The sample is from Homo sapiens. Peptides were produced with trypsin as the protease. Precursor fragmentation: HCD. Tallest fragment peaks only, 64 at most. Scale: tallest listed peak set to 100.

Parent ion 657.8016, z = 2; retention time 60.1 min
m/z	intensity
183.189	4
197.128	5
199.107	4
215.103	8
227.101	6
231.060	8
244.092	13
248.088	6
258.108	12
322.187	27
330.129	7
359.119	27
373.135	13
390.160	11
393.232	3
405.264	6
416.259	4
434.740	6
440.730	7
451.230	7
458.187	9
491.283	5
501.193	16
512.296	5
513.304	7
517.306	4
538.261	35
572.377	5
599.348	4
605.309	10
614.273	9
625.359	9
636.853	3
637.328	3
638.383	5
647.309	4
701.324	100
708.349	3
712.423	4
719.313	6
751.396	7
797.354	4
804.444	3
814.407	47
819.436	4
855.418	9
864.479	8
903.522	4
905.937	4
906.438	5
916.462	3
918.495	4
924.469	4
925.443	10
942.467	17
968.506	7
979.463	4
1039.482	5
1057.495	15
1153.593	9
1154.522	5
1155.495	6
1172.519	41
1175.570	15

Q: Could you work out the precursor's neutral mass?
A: First m/z − 1.00728, then × 2: 1313.589 Da.

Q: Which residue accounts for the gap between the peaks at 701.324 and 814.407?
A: The distance between the peaks is 113.083, which fits the residue mass of leucine or isoleucine (L/I), 113.084.

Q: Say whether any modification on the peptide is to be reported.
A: Yes, the following: carbamylation on the N-terminus.

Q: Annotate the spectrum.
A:
m/z 322.187: y2+ +FR
m/z 451.230: y3+ +E
m/z 538.261: y4+ +S
m/z 701.324: y5+ +Y
m/z 814.407: y6+ +I
m/z 942.467: y7+ +Q
m/z 1057.495: y8+ +D
m/z 1172.519: y9+ +D
m/z 258.108: b2+ +[Carbamyl]-VD
m/z 373.135: b3+ +D
m/z 501.193: b4+ +Q
m/z 614.273: b5+ +I
m/z 925.443: y7-NH3+
m/z 1039.482: y8-H2O+
m/z 1155.495: y9-NH3+
m/z 231.060: internal-DD
m/z 244.092: internal-DQ
m/z 359.119: internal-DDQ

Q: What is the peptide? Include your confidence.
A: [Carbamyl]-VDDQIYSEFR
Confidence: 0.99